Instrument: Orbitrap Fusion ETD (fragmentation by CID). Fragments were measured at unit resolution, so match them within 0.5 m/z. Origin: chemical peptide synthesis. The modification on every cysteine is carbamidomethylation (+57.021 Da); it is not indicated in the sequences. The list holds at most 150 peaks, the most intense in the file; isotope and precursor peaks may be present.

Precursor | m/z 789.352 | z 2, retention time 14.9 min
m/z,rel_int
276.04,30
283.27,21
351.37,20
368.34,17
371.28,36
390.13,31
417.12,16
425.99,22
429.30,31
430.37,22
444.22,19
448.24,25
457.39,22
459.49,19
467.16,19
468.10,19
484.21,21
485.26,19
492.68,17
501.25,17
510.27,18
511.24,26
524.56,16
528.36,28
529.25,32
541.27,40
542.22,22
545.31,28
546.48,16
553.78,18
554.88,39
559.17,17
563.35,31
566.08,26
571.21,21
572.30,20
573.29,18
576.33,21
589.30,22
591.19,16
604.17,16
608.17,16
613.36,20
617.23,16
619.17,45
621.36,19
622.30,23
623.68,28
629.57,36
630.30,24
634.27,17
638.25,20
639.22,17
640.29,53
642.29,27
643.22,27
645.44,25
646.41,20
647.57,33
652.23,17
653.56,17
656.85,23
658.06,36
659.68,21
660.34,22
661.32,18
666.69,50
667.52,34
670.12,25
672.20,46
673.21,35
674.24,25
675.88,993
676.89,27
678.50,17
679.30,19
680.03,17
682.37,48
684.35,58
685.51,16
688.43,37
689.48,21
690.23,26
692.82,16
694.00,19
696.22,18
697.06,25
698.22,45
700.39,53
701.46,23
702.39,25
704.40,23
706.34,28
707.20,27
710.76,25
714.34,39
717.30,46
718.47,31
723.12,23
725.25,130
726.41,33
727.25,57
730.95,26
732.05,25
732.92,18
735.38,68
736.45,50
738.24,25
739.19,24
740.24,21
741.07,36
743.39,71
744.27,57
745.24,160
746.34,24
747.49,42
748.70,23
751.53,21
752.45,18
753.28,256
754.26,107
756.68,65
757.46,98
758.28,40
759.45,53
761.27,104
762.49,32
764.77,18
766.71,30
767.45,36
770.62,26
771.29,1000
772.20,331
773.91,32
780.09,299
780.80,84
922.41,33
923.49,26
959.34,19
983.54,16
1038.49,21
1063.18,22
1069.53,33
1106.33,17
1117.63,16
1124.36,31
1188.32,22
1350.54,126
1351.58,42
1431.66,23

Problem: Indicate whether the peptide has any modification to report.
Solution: No.

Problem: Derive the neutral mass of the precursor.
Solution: Neutral mass = 2 × (m/z − 1.00728) = 1576.689 Da.

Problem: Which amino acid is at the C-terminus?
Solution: Lysine [K].

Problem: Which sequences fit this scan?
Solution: NLPESDSESTQNEK (99%)

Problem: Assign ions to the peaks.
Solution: 276.04 y2 | 390.13 y3 | 619.17 y5 | 706.34 y6 | 922.41 y8 | 1350.54 y12 | 675.88 y12++ | 541.27 b5 | 743.39 b7 | 1431.66 b13 | 638.25 b6-H2O | 725.25 b7-H2O | 780.09 prec-H2O++ | 1351.58 y12 iso1

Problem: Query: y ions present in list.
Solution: y2, y3, y5, y6, y8 and y12.